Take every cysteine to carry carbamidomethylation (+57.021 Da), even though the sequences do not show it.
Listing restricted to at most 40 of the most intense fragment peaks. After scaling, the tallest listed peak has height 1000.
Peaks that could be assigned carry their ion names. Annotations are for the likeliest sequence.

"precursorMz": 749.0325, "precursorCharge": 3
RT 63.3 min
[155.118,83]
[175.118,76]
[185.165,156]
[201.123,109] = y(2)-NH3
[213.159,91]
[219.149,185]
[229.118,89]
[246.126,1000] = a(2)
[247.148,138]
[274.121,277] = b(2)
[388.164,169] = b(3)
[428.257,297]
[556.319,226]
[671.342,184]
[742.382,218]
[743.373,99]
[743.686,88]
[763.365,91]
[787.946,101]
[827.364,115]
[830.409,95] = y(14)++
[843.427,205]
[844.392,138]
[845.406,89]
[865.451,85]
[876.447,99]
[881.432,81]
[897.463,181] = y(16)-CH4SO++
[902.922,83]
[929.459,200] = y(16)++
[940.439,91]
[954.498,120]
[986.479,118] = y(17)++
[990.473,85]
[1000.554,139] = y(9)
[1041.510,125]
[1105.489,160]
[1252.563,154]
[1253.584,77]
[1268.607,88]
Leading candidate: CINPTFIM(+15.99)DHPQIM(+15.99)SPLAK
P(correct): 0.60
Could also be: none close
Measured neutral mass: 2244.076 Da

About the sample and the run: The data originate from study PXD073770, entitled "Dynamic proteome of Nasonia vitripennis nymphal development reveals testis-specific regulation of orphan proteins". Taxonomy: Nasonia vitripennis. Tissues crushed in liquid nitrogen, lysed in PBS with 0.1% SDS and protease inhibitors; 15 µg short-run SDS-PAGE, single band in-gel reduced, alkylated, trypsin-digested; label-free nanoLC-MS/MS on Q Exactive HF. Proteins were digested with trypsin. Instrument | Q Exactive HF.